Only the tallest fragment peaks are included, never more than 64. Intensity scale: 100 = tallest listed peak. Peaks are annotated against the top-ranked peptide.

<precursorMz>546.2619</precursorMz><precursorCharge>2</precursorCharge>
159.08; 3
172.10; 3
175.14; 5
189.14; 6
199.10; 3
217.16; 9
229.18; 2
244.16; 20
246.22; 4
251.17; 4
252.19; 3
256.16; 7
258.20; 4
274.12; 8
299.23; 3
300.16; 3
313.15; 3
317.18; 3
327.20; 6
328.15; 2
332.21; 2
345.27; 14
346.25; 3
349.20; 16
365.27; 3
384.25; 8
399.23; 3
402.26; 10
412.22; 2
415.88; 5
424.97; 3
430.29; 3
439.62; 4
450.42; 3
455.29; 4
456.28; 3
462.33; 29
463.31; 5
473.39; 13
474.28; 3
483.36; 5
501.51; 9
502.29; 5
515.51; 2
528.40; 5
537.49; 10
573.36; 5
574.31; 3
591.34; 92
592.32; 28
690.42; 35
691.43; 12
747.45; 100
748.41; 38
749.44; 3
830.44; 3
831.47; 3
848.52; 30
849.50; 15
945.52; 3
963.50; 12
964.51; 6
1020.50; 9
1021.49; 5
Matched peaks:
175.14 → y1
246.22 → y2
349.20 → y3
462.33 → y4
591.34 → y5
690.42 → y6
747.45 → y7
848.52 → y8
963.50 → y9
1020.50 → y10
244.16 → b3
345.27 → b4
402.26 → b5
229.18 → y2-17
332.21 → y3-17
573.36 → y5-18
830.44 → y8-18
945.52 → y9-18
327.20 → b4-18
384.25 → b5-18
483.36 → b6-18
317.18 → a4
473.39 → y9-18(2+) or a6
537.49 → p-18(2+)
463.31 → y4 M+1
592.32 → y5 M+1
691.43 → y6 M+1
748.41 → y7 M+1
849.50 → y8 M+1
964.51 → y9 M+1
1021.49 → y10 M+1
Candidate sequences:
1. AGDTGVEICAR - 99%
Modifications: none | Calculated mass: 1090.5077 Da | Explained intensity: 81% | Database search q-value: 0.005 | Precursor neutral mass: 1090.509 Da | Order not fixed by the main ion series: none

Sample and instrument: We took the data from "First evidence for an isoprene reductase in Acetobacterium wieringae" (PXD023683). The sample: organism: enrichment culture (Acetobacterium wieringae and Comamonas sp.); material: cells; medium: H2/bicarbonate minimal medium; treatment: isoprene; time: 10 days. The proteins underwent trypsin digestion. Instrument = Orbitrap Fusion Lumos; fragmentation = HCD. MS2 resolution: low (0.5 m/z tolerance).